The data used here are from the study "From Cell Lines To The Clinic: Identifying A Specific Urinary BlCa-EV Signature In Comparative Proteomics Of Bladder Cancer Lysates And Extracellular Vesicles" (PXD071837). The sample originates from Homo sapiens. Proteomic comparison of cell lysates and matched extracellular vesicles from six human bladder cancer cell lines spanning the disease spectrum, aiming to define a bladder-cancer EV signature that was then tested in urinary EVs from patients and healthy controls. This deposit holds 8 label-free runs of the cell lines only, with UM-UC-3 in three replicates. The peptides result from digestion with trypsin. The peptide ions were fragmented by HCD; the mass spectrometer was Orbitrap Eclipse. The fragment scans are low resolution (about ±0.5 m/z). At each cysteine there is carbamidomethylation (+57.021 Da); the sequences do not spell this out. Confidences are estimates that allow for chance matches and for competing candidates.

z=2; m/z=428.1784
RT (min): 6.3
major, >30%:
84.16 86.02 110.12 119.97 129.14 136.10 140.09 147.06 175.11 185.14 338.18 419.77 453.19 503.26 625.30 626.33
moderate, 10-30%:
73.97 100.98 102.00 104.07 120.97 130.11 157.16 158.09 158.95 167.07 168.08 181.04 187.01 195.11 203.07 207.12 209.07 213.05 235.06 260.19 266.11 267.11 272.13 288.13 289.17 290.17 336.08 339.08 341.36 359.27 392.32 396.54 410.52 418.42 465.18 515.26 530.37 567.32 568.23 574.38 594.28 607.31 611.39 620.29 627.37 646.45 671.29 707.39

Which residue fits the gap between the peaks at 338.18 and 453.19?
That is a gap of 115.01, so it matches aspartate (D) (residue mass 115.03).

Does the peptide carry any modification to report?
No, none.

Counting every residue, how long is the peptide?
Number of residues: 7.

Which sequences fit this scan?
ETGDDYR
Match probability: 0.99

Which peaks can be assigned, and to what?
175.11: y1
338.18: y2
453.19: y3
568.23: y4
625.30: y5
288.13: b3
213.05: b2-18
203.07: a2
260.19: a3
136.10: imm(Y)
626.33: y5 13C

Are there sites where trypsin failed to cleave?
Count: 0.

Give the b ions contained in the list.
b3.

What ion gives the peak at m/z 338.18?
The peak at m/z 338.18 belongs to y2, i.e. the last 2 residues (YR), charge 1+.